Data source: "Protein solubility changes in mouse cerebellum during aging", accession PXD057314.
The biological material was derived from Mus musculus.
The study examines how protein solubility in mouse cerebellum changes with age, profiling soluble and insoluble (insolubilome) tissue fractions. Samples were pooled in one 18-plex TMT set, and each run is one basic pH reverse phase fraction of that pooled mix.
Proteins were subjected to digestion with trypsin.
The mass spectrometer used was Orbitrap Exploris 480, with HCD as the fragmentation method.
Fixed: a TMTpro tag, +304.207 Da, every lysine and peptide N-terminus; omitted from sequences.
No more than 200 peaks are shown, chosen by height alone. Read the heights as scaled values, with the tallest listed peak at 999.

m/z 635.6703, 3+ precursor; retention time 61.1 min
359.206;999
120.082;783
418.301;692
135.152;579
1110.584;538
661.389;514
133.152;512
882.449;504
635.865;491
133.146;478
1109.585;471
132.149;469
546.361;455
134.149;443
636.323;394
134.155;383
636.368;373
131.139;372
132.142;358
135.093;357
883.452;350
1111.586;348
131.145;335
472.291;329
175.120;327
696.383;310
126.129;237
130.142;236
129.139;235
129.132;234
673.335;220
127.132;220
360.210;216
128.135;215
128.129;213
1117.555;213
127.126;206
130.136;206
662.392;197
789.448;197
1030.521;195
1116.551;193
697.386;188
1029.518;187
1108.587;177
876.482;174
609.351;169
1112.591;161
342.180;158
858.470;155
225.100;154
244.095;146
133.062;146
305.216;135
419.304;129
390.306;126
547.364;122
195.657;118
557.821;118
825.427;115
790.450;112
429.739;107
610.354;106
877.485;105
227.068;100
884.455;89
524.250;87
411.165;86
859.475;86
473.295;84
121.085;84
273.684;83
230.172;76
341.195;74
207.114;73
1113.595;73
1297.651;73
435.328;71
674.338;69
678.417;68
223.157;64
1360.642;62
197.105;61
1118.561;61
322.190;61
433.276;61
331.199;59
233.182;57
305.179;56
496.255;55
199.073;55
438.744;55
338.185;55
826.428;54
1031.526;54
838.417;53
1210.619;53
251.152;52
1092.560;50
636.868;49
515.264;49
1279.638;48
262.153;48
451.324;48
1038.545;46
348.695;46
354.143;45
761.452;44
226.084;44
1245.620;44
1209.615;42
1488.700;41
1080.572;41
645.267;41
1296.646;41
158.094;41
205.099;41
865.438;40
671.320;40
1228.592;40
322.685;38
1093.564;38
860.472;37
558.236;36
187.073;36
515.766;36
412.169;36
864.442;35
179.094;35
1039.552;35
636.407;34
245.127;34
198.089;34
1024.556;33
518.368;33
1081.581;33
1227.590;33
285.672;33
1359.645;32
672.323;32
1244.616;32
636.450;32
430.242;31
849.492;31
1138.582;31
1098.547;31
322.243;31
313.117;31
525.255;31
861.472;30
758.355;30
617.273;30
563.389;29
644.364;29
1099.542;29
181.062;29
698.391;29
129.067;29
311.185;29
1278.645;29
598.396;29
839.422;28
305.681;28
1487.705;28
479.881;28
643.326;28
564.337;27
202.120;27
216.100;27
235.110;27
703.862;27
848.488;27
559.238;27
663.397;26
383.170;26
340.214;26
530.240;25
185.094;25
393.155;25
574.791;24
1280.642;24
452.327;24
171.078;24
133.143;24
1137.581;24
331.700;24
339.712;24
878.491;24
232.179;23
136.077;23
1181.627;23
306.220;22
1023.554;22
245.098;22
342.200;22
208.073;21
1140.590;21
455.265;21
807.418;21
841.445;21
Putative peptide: IQDQSFGESHIPSR, confident
PTMs: only the fixed ones
Theoretical neutral mass: 1903.9713 Da
Precursor mass error: +9.3 ppm
Bonds covered: 13 of 13
Source protein: Phosphatase and actin regulator 4 (Phactr4, Q501J7)
Taxon: Mus musculus
Neutral mass: 1903.989 Da
Residues whose order the peaks leave open: none
Assignments:
- 120.082: imm(F)
- 121.085: imm(F) 13C
- 126.129: reporter
- 127.126: reporter
- 127.132: reporter
- 128.129: reporter
- 128.135: reporter
- 129.132: reporter
- 129.139: reporter
- 130.136: reporter
- 130.142: reporter
- 131.139: reporter
- 131.145: reporter
- 132.142: reporter
- 132.149: reporter
- 133.143: reporter
- 133.146: reporter
- 133.152: reporter
- 134.149: reporter
- 134.155: reporter
- 135.152: reporter
- 158.094: y1-NH3+
- 175.120: y1+
- 185.094: internal PS
- 187.073: internal GE
- 197.105: internal SH-CO
- 198.089: internal QS-H2O
- 205.099: internal FG
- 207.114: internal SF-CO
- 216.100: internal QS
- 223.157: internal HI-CO
- 225.100: internal SH
- 235.110: internal SF
- 244.095: internal QD
- 245.098: internal QD 13C
- 245.127: y2-NH3+
- 251.152: internal HI
- 262.153: y2+
- 305.179: y5++
- 305.216: tag ion
- 305.681: y5++ 13C
- 306.220: tag ion 13C
- 338.185: internal SHI
- 341.195: y3-H2O+
- 342.180: y3-NH3+
- 342.200: y3-H2O+ 13C
- 348.695: y6++
- 354.143: internal ESH
- 359.206: y3+
- 360.210: y3+ 13C
- 390.306: a1+
- 411.165: internal GESH
- 412.169: internal GESH 13C
- 418.301: b1+
- 419.304: b1+ 13C
- 455.265: y4-NH3+
- 472.291: y4+
- 473.295: y4+ 13C
- 515.264: y9++
- 515.766: y9++ 13C
- 518.368: a2+
- 546.361: b2+
- 547.364: b2+ 13C
- 609.351: y5+
- 610.354: y5+ 13C
- 644.364: b3-NH3+
- 661.389: b3+
- 662.392: b3+ 13C
- 663.397: b3+ 13C2
- 671.320: y12-H2O++
- 696.383: y6+
- 697.386: y6+ 13C
- 698.391: y6+ 13C2
- 761.452: a4+
- 789.448: b4+
- 790.450: b4+ 13C
- 807.418: y7-H2O+
- 825.427: y7+
- 826.428: y7+ 13C
- 848.488: a5+
- 858.470: b5-H2O+
- 859.475: b5-H2O+ 13C
- 860.472: b5-H2O+ 13C2
- 861.472: b5-H2O+ 13C3
- 864.442: y8-H2O+
- 876.482: b5+
- 877.485: b5+ 13C
- 878.491: b5+ 13C2
- 882.449: y8+
- 883.452: y8+ 13C
- 884.455: y8+ 13C2
- 1023.554: b6+
- 1029.518: y9+
- 1030.521: y9+ 13C
- 1031.526: y9+ 13C2
- 1080.572: b7+
- 1081.581: b7+ 13C
- 1098.547: y10-H2O+
- 1099.542: y10-H2O+ 13C
- 1116.551: y10+
- 1117.555: y10+ 13C
- 1118.561: y10+ 13C2
- 1181.627: a8+
- 1209.615: b8+
- 1210.619: b8+ 13C
- 1227.590: y11-NH3+
- 1228.592: y11-NH3+ 13C
- 1244.616: y11+
- 1245.620: y11+ 13C
- 1278.645: b9-H2O+
- 1296.646: b9+
- 1359.645: y12+
- 1487.705: y13+
- 1488.700: y13+ 13C